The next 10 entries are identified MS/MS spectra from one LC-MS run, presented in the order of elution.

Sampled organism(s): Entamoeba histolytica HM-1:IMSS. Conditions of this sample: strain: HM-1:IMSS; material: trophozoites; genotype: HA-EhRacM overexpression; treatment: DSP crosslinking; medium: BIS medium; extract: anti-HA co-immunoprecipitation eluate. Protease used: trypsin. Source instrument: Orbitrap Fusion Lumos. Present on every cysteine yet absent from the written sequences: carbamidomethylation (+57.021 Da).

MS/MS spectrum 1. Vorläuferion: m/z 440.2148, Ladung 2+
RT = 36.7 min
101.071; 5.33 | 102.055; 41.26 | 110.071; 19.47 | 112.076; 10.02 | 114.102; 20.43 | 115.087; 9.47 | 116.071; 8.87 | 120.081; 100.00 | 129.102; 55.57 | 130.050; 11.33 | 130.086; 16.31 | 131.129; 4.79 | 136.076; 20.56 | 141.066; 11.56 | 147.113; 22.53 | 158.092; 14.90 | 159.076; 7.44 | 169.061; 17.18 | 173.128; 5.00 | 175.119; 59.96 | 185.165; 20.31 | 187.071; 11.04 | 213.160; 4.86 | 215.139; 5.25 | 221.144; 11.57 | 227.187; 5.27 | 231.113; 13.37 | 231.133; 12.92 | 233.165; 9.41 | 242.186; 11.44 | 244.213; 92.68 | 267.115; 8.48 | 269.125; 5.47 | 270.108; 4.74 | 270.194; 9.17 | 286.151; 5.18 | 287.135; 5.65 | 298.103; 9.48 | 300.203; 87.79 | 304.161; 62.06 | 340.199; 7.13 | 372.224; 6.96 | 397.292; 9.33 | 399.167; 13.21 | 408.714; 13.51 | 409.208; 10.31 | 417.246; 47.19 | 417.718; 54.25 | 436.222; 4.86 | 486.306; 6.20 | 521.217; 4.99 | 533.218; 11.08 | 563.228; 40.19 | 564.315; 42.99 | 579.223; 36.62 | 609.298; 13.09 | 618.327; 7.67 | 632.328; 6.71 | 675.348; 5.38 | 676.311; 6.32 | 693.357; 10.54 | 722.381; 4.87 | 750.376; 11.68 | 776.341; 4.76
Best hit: EGEFIER, probability 0.99
Mods: none; Theoretical neutral mass: 878.4134 Da; Bonds covered: 6 of 6; Protein's organism: Entamoeba histolytica
Peak assignments: {"120.08": "imm(F)", "304.16": "y2", "175.12": "y1", "417.25": "y3", "564.32": "y4", "102.06": "a1", "169.06": "b2-H2O", "158.09": "y1-NH3", "750.38": "y6", "187.07": "b2", "693.36": "y5", "298.10": "b3-H2O", "159.08": "a2", "287.14": "y2-NH3", "675.35": "y5-H2O", "286.15": "y2-H2O"}

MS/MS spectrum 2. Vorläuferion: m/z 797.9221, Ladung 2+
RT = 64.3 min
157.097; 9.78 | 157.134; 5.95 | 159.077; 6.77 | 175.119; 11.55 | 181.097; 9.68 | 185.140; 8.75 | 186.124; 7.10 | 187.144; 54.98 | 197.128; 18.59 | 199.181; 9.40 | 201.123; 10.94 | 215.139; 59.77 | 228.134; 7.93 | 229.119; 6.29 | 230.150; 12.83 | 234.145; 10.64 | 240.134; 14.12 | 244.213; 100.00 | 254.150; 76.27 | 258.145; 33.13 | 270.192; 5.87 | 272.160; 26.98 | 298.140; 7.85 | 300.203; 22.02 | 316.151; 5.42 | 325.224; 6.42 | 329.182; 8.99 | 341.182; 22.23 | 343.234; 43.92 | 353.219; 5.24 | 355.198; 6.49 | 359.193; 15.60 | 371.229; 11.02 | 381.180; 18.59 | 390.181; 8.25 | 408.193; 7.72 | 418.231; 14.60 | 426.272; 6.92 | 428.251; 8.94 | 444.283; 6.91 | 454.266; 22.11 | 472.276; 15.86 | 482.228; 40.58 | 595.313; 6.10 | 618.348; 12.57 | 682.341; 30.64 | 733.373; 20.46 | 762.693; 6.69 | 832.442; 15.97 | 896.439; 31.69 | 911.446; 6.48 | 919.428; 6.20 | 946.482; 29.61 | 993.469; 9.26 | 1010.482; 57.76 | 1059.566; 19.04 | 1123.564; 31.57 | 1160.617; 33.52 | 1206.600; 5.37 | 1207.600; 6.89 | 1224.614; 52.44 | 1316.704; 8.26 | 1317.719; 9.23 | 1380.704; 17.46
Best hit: ITGVTLNVDSITM[+15.9949]SK, probability 0.99
Mods: oxidation on M13; Theoretical neutral mass: 1593.8284 Da; Bonds covered: 11 of 14
Peak assignments: {"254.15": "b3-H2O", "215.14": "b2", "1010.48": "y9", "187.14": "a2", "1224.61": "y11", "343.23": "a4", "482.23": "y4", "1160.62": "y11-CH4SO", "258.15": "internal TGV", "896.44": "y8", "1123.56": "y10", "682.34": "y6", "946.48": "y9-CH4SO", "272.16": "b3", "454.27": "b5-H2O", "733.37": "y7-CH4SO", "1059.57": "y10-CH4SO", "197.13": "b2-H2O", "381.18": "y3", "1380.70": "y13", "832.44": "y8-CH4SO", "472.28": "b5", "359.19": "internal TGVT", "418.23": "y4-CH4SO", "240.13": "internal TGV-H2O", "618.35": "y6-CH4SO", "371.23": "b4", "201.12": "internal VT", "234.15": "y2", "157.10": "internal GV", "1317.72": "y13-CH4SO isotope", "329.18": "internal TLN", "428.25": "internal VTLN", "1316.70": "y13-CH4SO", "390.18": "y7-H2O 2+", "228.13": "internal LN", "298.14": "internal DSI-H2O", "444.28": "a5", "1207.60": "y11-H2O isotope", "159.08": "internal TG", "595.31": "y5", "316.15": "internal DSI", "1206.60": "y11-H2O", "353.22": "b4-H2O"}

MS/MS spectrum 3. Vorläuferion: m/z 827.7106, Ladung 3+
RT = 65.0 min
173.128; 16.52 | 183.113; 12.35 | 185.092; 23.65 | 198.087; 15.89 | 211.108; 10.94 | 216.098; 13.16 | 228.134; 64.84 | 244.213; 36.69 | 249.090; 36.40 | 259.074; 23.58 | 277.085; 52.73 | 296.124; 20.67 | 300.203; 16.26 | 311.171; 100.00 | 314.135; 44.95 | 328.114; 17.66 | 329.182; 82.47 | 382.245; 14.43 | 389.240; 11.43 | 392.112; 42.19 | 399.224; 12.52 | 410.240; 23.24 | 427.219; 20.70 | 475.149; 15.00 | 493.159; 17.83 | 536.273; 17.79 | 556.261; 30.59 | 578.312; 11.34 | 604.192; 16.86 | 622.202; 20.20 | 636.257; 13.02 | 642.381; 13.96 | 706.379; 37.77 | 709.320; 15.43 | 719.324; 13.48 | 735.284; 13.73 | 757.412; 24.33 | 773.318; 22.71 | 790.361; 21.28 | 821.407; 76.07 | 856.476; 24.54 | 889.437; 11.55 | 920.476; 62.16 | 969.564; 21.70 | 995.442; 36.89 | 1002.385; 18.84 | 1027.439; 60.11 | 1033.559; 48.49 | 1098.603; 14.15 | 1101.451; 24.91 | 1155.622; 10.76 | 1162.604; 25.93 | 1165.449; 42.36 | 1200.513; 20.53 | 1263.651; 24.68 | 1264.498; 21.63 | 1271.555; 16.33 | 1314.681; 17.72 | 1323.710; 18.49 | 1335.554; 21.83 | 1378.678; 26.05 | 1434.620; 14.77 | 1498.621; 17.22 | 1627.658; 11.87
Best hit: INTVPSEIEYAVYNDHGM[+15.9949]CPR, probability 0.99
Mods: oxidation on M18; Theoretical neutral mass: 2480.1100 Da; Bonds covered: 10 of 20; Protein's organism: Entamoeba histolytica
Peak assignments: {"311.17": "b3-H2O", "329.18": "b3", "228.13": "b2", "1027.44": "y17 2+", "314.14": "internal PSE", "1165.45": "y9", "995.44": "y17-CH4SO 2+", "556.26": "internal PSEIE", "1101.45": "y9-CH4SO", "410.24": "b4-H2O", "773.32": "y6", "1335.55": "y11", "427.22": "internal PSEI", "296.12": "internal PSE-H2O", "1200.51": "y10-CH4SO", "1002.39": "y8", "1498.62": "y12", "1271.56": "y11-CH4SO", "709.32": "y6-CH4SO", "1434.62": "y12-CH4SO", "719.32": "internal PSEIEY", "636.26": "y5", "1627.66": "y13", "211.11": "b2-NH3"}
Likely co-fragmented peptide: M[+15.9949]EDTELVDGLM[+15.9949]LEK/2 at m/z 827.88, with b2 277.09, y3 389.24, b3 392.11, b4 493.16, y4 536.27, b5 622.20, y6 706.38, b6 735.28, y7 821.41, y8 920.48, y9 1033.56, y10 1162.60, y11 1263.65, y12 1378.68

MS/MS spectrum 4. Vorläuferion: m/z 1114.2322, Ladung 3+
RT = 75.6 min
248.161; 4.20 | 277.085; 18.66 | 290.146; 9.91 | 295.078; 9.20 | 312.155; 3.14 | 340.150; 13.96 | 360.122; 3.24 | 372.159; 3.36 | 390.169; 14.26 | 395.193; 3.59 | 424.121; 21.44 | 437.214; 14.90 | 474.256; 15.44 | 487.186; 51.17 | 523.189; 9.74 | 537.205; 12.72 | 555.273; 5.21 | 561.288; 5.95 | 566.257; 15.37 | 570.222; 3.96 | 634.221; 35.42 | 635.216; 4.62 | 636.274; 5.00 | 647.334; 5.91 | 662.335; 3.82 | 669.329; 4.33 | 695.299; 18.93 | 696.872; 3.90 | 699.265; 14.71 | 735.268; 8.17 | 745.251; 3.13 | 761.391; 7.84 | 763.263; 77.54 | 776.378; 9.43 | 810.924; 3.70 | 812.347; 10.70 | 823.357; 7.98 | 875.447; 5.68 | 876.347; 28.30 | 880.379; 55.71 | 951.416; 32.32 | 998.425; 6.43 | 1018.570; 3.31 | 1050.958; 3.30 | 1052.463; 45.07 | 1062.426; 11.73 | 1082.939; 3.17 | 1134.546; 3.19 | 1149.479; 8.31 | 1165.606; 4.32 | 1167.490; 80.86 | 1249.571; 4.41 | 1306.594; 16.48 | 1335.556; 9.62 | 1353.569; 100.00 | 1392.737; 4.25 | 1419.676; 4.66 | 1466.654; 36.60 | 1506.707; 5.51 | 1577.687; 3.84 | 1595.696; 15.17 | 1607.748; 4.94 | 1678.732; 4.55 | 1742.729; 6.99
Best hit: LAPTVHATNLM[+15.9949]QVEVLTSLGDCVVNTSPETK, probability 0.90
Mods: oxidation on M11; Theoretical neutral mass: 3339.6690 Da; Bonds covered: 18 of 30; Protein's organism: Entamoeba histolytica
Peak assignments: {"1306.59": "y12", "474.26": "y4", "776.38": "y7", "761.39": "b14 2+", "561.29": "y5", "647.33": "b12 2+", "875.45": "y8", "1506.71": "y14", "1607.75": "y15", "1419.68": "y13", "1249.57": "y11", "1165.61": "b11", "1392.74": "b13", "248.16": "y2", "696.87": "b13 2+", "662.34": "y6", "810.92": "b15 2+", "1018.57": "b10", "1134.55": "y10"}

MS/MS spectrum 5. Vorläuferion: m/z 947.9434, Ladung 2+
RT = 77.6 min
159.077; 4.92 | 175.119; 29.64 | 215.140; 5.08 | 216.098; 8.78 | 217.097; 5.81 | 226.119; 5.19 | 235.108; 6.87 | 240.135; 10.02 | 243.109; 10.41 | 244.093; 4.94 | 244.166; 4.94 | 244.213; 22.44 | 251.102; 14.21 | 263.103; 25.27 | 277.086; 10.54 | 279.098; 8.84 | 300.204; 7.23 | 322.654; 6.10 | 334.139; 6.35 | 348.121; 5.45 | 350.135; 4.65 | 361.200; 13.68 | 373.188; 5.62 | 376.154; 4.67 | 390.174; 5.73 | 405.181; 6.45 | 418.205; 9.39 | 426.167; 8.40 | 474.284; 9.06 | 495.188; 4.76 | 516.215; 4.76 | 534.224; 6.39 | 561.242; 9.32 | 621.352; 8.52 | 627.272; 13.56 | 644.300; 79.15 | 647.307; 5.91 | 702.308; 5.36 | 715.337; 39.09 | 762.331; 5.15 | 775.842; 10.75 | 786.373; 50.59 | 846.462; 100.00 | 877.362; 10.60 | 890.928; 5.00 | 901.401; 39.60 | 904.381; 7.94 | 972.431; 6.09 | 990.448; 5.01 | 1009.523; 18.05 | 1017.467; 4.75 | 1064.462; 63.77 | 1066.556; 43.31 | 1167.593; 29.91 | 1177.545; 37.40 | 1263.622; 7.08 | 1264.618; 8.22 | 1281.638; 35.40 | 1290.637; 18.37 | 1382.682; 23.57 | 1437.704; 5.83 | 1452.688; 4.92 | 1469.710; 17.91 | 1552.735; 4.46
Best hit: FDYSTNTGYPQFLWR, probability 0.99
Mods: none; Theoretical neutral mass: 1893.8686 Da; Bonds covered: 12 of 14; Protein's organism: Entamoeba histolytica
Peak assignments: {"846.46": "y6", "1066.56": "y8", "1281.64": "y10", "1167.59": "y9", "175.12": "y1", "263.10": "b2", "1382.68": "y11", "1009.52": "y7", "1469.71": "y12", "361.20": "y2", "474.28": "y3", "621.35": "y4", "426.17": "b3", "1264.62": "y10-NH3", "1263.62": "y10-H2O", "235.11": "a2", "373.19": "internal PQF", "1452.69": "y12-NH3", "495.19": "b4-H2O"}

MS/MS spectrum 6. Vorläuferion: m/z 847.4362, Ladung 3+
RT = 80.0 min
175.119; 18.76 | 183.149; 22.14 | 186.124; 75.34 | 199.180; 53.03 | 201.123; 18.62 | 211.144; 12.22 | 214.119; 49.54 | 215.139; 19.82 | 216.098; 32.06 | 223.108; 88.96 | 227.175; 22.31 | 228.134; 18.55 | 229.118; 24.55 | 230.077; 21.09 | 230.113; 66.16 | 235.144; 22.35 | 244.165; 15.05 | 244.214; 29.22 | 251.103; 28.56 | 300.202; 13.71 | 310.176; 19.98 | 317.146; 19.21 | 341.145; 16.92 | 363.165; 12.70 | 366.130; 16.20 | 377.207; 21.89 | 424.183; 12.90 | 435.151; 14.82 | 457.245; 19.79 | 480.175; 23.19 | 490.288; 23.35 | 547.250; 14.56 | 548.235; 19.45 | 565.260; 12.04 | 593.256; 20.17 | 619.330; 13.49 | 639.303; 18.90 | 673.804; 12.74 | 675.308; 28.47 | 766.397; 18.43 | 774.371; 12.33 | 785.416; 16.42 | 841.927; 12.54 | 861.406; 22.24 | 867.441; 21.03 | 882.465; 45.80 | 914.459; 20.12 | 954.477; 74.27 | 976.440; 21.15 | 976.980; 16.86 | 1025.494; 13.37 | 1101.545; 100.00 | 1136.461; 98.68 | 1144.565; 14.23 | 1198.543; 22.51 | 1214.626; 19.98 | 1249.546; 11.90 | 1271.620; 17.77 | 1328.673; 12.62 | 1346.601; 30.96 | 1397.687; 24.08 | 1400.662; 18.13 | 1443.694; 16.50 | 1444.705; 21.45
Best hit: NVIGTLSNVEIEGATQETNIFYK, probability 0.90
Mods: none; Theoretical neutral mass: 2539.2806 Da; Bonds covered: 7 of 22
Peak assignments: {"186.12": "a2", "214.12": "b2", "914.46": "y7", "310.18": "y2", "457.25": "y3", "1400.66": "y12", "1271.62": "y11", "785.42": "y6", "1025.49": "y8-NH3"}
Likely co-fragmented peptide: SYDNLFSTFELTEK/2 at m/z 847.40, with b2 251.10, b3 366.13, b4 480.18, y4 490.29, b5 593.26, y5 619.33, y6 766.40, y7 867.44, y8 954.48, y9 1101.55, y10 1214.63, y11 1328.67, y12 1443.69

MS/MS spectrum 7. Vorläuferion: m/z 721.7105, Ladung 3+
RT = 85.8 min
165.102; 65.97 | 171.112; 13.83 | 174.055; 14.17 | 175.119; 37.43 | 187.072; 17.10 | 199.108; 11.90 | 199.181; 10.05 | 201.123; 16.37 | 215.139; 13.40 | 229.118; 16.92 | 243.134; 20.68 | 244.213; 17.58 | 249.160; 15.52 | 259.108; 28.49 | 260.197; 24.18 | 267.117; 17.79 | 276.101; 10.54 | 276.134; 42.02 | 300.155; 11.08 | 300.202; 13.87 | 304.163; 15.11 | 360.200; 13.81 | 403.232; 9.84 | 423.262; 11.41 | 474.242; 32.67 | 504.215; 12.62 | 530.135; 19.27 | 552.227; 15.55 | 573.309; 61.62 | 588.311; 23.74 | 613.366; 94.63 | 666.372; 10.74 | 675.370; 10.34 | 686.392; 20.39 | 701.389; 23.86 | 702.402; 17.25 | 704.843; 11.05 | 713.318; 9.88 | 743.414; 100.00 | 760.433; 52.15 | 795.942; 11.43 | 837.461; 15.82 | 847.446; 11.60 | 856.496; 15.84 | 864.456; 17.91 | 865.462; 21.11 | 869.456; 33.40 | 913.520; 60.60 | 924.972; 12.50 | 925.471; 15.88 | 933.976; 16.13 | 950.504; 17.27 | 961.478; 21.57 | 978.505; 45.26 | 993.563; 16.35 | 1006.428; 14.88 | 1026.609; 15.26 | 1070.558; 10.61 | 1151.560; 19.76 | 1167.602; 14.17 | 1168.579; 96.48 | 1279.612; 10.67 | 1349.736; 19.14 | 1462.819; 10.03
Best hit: GEGM[+15.9949]LTQFGSILGLGIVNAGGR, probability 0.99
Mods: oxidation on M4; Theoretical neutral mass: 2162.1154 Da; Bonds covered: 11 of 21; Protein's organism: Entamoeba histolytica
Peak assignments: {"743.41": "y8", "573.31": "y6", "913.52": "y10", "175.12": "y1", "474.24": "y5", "686.39": "y7", "187.07": "b2", "856.50": "y9", "1026.61": "y11", "1006.43": "b10-H2O", "360.20": "y4", "504.22": "b5"}

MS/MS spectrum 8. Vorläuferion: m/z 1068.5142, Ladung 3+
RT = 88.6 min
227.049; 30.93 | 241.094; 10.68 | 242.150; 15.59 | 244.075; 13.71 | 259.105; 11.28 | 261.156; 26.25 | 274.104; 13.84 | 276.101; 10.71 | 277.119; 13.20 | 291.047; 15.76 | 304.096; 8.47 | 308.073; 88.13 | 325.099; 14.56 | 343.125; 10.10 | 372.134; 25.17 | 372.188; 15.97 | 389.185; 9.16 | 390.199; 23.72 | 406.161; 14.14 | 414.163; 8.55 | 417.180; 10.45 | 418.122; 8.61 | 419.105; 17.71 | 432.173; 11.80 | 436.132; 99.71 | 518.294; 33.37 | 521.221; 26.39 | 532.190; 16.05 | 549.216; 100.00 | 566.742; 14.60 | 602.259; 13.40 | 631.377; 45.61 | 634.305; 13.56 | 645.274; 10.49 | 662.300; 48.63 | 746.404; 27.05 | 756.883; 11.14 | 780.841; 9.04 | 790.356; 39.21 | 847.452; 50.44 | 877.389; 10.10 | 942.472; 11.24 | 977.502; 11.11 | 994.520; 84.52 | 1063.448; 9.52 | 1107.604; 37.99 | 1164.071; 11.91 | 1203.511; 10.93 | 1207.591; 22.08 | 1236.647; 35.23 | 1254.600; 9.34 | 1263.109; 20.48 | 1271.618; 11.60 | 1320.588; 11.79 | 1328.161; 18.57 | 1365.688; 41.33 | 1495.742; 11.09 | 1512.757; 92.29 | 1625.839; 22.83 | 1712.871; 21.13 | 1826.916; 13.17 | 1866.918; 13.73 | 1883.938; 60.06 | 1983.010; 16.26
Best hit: CM[+15.9949]QLLQSGESAVGNSIFEEIFTDLKENK, probability 0.99
Mods: oxidation on M2; Theoretical neutral mass: 3202.5162 Da; Bonds covered: 23 of 27; Protein's organism: Entamoeba histolytica
Peak assignments: {"549.22": "b4", "436.13": "b3", "1512.76": "y12", "308.07": "b2", "994.52": "y8", "1883.94": "y16", "847.45": "y7", "662.30": "b5", "631.38": "y5", "1365.69": "y11", "790.36": "b6", "1107.60": "y9", "1236.65": "y10", "518.29": "y4", "746.40": "y6", "521.22": "a4", "261.16": "y2", "372.13": "b3-CH4SO", "390.20": "y3", "1625.84": "y13", "1207.59": "y22 2+", "1712.87": "y14", "1263.11": "y23-NH3 2+", "1328.16": "y24 2+", "419.11": "b3-NH3", "1983.01": "y17", "532.19": "b4-NH3", "372.19": "y3-H2O", "242.15": "internal QL", "406.16": "internal FEE", "274.10": "internal SGE", "1866.92": "y16-NH3", "244.08": "b2-CH4SO", "634.31": "a5", "277.12": "internal FE", "1826.92": "y15", "1164.07": "y21 2+", "1320.59": "b12", "1271.62": "y23 2+", "259.11": "internal GNS", "942.47": "y16 2+", "756.88": "y12 2+", "977.50": "y8-NH3", "1495.74": "y12-NH3", "1203.51": "b11-H2O", "276.10": "internal M[+15.9949]Q", "241.09": "internal GNS-H2O", "645.27": "b5-NH3", "877.39": "b7", "1063.45": "b9", "389.19": "internal M[+15.9949]QL", "418.12": "b3-H2O"}

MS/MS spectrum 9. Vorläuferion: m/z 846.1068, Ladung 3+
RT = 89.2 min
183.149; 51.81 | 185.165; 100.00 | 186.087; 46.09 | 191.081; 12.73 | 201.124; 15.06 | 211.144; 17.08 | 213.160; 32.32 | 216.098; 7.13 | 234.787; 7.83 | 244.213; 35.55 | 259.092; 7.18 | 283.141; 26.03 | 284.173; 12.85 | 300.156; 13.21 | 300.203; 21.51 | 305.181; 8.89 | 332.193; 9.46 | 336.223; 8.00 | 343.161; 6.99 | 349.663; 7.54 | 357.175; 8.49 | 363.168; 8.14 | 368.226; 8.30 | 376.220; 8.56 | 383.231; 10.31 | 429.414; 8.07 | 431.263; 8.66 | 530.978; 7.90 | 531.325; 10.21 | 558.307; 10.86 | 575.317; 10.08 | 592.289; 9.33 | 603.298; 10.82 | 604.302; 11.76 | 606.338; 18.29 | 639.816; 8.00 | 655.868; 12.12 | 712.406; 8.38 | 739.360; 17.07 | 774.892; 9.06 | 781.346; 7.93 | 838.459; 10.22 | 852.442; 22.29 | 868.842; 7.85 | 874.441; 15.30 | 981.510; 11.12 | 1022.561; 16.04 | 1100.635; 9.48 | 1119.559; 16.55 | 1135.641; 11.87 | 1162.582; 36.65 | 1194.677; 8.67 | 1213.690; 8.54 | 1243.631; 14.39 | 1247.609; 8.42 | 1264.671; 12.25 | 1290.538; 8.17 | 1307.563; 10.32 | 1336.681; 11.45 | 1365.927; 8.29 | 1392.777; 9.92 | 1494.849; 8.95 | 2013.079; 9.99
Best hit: LVSSEEGEELAKELGILFSEASAK, probability 0.90
Mods: none; Theoretical neutral mass: 2535.2956 Da; Bonds covered: 10 of 23; Protein's organism: Entamoeba histolytica
Peak assignments: {"185.17": "a2", "1162.58": "y22 2+", "213.16": "b2", "852.44": "y8", "739.36": "y7", "1022.56": "y10", "201.12": "y2-NH3", "300.16": "internal ELG", "1264.67": "y12", "1135.64": "y11", "1392.78": "y13", "592.29": "y6", "305.18": "y3", "431.26": "internal GILF", "376.22": "y4"}

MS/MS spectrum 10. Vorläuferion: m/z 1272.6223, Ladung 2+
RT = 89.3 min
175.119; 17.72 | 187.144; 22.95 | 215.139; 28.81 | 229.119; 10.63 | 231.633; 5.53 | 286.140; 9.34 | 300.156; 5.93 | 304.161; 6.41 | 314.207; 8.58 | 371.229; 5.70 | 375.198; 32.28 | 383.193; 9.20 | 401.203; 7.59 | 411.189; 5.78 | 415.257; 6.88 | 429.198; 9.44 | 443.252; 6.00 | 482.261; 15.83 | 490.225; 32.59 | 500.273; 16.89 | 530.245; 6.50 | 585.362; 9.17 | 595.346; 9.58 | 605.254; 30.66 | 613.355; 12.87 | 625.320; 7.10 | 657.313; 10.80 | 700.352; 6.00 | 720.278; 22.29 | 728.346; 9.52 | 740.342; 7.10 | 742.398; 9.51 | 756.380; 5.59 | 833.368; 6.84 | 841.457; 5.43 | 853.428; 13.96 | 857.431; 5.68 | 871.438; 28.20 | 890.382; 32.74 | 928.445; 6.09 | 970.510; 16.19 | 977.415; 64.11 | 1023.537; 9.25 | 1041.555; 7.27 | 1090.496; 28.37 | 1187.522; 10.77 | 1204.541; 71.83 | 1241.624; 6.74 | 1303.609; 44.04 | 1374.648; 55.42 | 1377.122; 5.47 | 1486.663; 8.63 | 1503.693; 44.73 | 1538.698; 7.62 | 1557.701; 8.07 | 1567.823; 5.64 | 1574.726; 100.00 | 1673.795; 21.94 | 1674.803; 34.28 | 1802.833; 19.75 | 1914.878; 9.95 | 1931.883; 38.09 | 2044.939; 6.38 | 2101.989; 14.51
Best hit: TLVEGIEEVAEAVNLSGIDDDAER, probability 0.99
Mods: none; Theoretical neutral mass: 2543.2239 Da; Bonds covered: 22 of 23; Protein's organism: Entamoeba histolytica
Peak assignments: {"1574.73": "y15", "1204.54": "y11", "977.42": "y9", "1374.65": "y13", "1503.69": "y14", "1303.61": "y12", "1931.88": "y18", "1674.80": "y16 isotope", "890.38": "y8", "490.23": "y4", "375.20": "y3", "605.25": "y5", "215.14": "b2", "1090.50": "y10", "871.44": "b8", "187.14": "a2", "720.28": "y6", "1673.80": "y16", "1802.83": "y17", "175.12": "y1", "500.27": "b5", "970.51": "b9", "482.26": "b5-H2O", "2101.99": "y20", "853.43": "b8-H2O", "613.36": "b6", "1187.52": "y11-NH3", "229.12": "internal VE", "595.35": "b6-H2O", "742.40": "b7", "429.20": "internal EGIE", "286.14": "internal VEG", "1023.54": "b10-H2O", "585.36": "a6", "1486.66": "y14-NH3", "314.21": "b3", "1557.70": "y15-NH3", "1041.56": "b10", "415.26": "a4", "833.37": "y7", "1241.62": "b12", "304.16": "y2", "443.25": "b4", "300.16": "internal EGI", "371.23": "internal LSGI", "1567.82": "b15"}